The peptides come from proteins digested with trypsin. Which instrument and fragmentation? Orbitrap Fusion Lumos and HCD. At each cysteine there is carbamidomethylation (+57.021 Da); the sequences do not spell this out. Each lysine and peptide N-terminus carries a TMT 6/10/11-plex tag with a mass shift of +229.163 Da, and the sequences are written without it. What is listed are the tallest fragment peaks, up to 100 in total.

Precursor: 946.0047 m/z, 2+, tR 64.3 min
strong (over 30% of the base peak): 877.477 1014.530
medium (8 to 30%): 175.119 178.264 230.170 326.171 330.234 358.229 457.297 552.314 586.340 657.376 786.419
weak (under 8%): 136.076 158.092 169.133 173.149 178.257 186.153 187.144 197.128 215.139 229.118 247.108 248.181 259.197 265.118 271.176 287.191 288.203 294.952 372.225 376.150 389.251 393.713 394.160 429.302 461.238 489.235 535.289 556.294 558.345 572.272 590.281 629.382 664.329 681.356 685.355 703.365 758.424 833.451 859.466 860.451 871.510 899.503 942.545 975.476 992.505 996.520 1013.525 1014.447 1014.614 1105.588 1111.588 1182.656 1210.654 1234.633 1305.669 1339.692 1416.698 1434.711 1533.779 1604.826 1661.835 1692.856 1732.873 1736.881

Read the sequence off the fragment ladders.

At charge 2+, a precursor m/z of 946.0047 gives a neutral mass of 1889.995 Da.

y ions read from the C-terminal end; the starting point is water plus a proton (19.018):
y1 175.119: +156.101 = R
y2 288.203: +113.084 = L/I
y3 389.251: +101.048 = T
y4 552.314: +163.063 = Y
y5 681.356: +129.042 = E
y7 877.477: +196.121 = a gap that could be P + V
y8 992.505: +115.028 = D
y9 1105.588: +113.083 = L/I
y10 1234.633: +129.045 = E
y11 1305.669: +71.036 = A
y12 1434.711: +129.042 = E
y13 1533.779: +99.068 = V
y14 1604.826: +71.047 = A
From the final y ion to the full peptide (MH+): 286.18 = G with the terminal +229.16

b-ion ladder, read starting at the N-terminus, from a single proton (1.007):
b1 287.191: +286.184 = G with the terminal +229.16
b2 358.229: +71.038 = A
b3 457.297: +99.068 = V
b4 586.340: +129.043 = E
b5 657.376: +71.036 = A
b6 786.419: +129.043 = E
b7 899.503: +113.084 = L/I
b8 1014.530: +115.027 = D
b9 1111.588: +97.058 = P
b10 1210.654: +99.066 = V
b11 1339.692: +129.038 = E

The match is GAVEAELDPVEYTLR (calculated mass 1889.994 Da). The steps do not tell L from I, so the letters chosen there are not shown by the ladders.

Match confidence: 99%
Annotation: 136.076 imm(Y), 158.092 y1-NH3, 169.133 internal PV-CO, 175.119 y1, 187.144 internal TL-CO, 197.128 internal PV, 215.139 internal TL, 229.118 internal VE, 230.170 intact tag, 247.108 internal YT-H2O, 259.197 a1, 265.118 internal YT, 271.176 y2-NH3, 287.191 b1, 288.203 y2, 326.171 internal LDP, 330.234 a2, 358.229 b2, 372.225 y3-NH3, 376.150 internal EYT-H2O, 389.251 y3, 394.160 internal EYT, 429.302 a3, 457.297 b3, 489.235 internal PVEY, 535.289 y4-NH3, 552.314 y4, 558.345 a4, 586.340 b4, 590.281 internal PVEYT, 629.382 a5, 657.376 b5, 664.329 y5-NH3, 681.356 y5, 703.365 internal PVEYTL, 758.424 a6, 786.419 b6, 859.466 y7-H2O, 860.451 y7-NH3, 871.510 a7, 877.477 y7, 899.503 b7, 975.476 y8-NH3, 992.505 y8, 996.520 b8-H2O, 1014.530 b8, 1105.588 y9, 1111.588 b9, 1182.656 a10, 1210.654 b10, 1234.633 y10, 1305.669 y11, 1339.692 b11, 1416.698 y12-H2O, 1434.711 y12, 1533.779 y13, 1604.826 y14